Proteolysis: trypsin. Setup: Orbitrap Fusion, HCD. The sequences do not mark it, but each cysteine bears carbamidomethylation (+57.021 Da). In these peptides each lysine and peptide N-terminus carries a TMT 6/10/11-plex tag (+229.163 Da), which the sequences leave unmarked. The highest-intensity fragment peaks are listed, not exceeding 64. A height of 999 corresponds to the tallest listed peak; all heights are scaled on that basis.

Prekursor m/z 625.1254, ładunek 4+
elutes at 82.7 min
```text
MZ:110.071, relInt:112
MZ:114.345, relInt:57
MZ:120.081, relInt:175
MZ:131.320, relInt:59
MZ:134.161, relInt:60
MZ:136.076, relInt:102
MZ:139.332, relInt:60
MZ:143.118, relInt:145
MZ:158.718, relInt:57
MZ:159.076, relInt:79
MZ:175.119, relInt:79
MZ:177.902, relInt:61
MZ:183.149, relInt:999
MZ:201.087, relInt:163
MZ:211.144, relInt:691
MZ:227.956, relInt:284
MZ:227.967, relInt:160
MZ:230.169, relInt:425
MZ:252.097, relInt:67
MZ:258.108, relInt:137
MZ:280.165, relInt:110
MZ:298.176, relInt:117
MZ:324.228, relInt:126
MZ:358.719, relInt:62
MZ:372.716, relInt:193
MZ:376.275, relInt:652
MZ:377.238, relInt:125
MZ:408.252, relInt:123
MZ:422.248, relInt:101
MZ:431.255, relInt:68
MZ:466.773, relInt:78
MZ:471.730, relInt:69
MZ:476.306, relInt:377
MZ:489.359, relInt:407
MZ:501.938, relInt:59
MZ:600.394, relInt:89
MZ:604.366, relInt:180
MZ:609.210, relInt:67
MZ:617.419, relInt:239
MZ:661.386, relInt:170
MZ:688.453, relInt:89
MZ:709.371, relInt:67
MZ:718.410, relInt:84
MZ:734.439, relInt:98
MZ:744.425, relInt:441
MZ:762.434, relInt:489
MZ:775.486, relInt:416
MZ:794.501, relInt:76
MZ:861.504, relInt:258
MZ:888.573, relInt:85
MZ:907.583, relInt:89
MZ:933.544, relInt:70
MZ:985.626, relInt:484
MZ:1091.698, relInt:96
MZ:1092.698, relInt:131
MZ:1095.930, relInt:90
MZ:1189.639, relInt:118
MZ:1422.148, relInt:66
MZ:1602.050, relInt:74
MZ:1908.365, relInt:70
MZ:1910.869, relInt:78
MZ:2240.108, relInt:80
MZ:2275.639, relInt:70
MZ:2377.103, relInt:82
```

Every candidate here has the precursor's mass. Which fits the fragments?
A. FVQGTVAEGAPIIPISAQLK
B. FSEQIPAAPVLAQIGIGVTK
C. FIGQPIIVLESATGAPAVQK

A, sequence FVQGTVAEGAPIIPISAQLK. Matched b and y ions stand at 14 for A, 2 for B and 2 for C.

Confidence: 99%
Peak labels: y1 (376.275), y2 (489.359), y3 (617.419), y4 (688.453), y5 (775.486), y6 (888.573), y7 (985.626), b1 (377.238), b2 (476.306), b3 (604.366), b4 (661.386), b5 (762.434), b6 (861.504), b10 (1189.639), y3-NH3 (600.394), b5-H2O (744.425), a5 (734.439), internal-GT (159.076), internal-PI-CO (183.149), internal-AE (201.087), internal-PI (211.144), internal-AEG (258.108), internal-PIS-H2O (280.165), internal-PIS (298.176), internal-PII (324.228), imm. F (120.081), whole tag (230.169)